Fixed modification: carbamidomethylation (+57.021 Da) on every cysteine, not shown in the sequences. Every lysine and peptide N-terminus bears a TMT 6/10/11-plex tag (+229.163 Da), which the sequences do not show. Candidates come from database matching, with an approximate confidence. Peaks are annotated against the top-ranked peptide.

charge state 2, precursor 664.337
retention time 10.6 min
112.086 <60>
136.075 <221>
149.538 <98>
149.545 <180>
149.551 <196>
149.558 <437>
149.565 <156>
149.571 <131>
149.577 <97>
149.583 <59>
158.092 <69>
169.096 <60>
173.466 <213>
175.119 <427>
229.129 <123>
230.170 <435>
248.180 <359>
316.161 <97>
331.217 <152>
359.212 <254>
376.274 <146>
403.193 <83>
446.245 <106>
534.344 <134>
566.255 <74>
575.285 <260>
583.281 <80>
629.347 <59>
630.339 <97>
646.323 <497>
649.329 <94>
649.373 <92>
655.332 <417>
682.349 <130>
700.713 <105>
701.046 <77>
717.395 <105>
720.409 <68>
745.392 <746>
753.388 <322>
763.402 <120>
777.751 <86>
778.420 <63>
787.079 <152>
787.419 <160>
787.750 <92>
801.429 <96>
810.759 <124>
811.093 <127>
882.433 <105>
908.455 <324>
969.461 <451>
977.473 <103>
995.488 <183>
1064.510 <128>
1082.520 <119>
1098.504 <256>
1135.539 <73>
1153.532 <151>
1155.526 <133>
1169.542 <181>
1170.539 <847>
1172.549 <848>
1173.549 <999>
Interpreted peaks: 112.09 -> immonium R-NH3, 136.08 -> immonium Y, 158.09 -> y1-NH3, 175.12 -> y1, 229.13 -> y2-NH3, 230.17 -> tag ion, 316.16 -> y3-NH3, 331.22 -> a1, 359.21 -> b1, 403.19 -> y4-NH3, 446.25 -> b2, 566.26 -> y5-NH3, 575.29 -> b3, 583.28 -> y5, 646.32 -> b4, 655.33 -> precursor-H2O 2+, 682.35 -> y6, 717.40 -> a5, 745.39 -> b5, 753.39 -> y7, 882.43 -> y8, 908.46 -> b6, 969.46 -> y9, 977.47 -> b7-H2O, 995.49 -> b7, 1064.51 -> b8-H2O, 1082.52 -> b8, 1135.54 -> b9-H2O
Putative peptide: ESEAVYSSAR
Confidence in the match: 0.99
Mods: only the fixed ones
Molecular formula: C53[13C]4H91N14[15N]O21
Monoisotopic mass: 1326.6618 Da
Share of listed intensity explained: 46%
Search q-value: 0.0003
Protein: methylcrotonoyl-CoA carboxylase (CTHT_0013320, G0S1E6)
Species: Chaetomium thermophilum
Neutral mass: 1326.659 Da

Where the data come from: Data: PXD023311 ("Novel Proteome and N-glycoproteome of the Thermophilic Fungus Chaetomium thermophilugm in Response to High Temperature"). Sample organism: Thermochaetoides thermophila. Experimental condition: strain: CGMCC 3.17990; material: mycelium; medium: CCM medium; time: 3 days growth; temperature: 30, 50 and 55 °C mixed in one TMT set; fraction: 18. Proteins were subjected to digestion with trypsin. Spectra were acquired by HCD fragmentation; the instrument was Q Exactive Plus.